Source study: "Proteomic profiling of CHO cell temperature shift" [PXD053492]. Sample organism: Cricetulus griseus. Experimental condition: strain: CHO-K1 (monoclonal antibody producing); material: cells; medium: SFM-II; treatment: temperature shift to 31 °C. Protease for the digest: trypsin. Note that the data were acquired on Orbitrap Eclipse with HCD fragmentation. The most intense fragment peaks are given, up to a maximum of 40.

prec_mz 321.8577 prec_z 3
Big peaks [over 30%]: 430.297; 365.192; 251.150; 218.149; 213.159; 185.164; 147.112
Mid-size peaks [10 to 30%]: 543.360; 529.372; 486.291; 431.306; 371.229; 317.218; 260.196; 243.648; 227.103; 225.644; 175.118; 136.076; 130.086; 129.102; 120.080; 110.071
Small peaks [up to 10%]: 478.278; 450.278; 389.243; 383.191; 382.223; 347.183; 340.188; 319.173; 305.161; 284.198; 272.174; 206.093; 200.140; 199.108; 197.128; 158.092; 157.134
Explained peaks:
  147.112 y1+
  260.196 y2+
  389.243 y3+
  486.291 y4+
  243.648 y4++
  251.150 b2+
  365.192 b3+
  478.278 b4+
  129.102 y1-H2O+
  130.086 y1-NH3+
  371.229 y3-H2O+
  347.183 b3-H2O+
  450.278 a4+
  340.188 internal IPE
  110.071 H immonium
Best candidate: LHNIPELK, probability 0.99
PTMs: none; Calculated mass: 962.5549 Da; Error: -3.8 ppm; Matched intensity: 37%; Neutral mass: 962.551 Da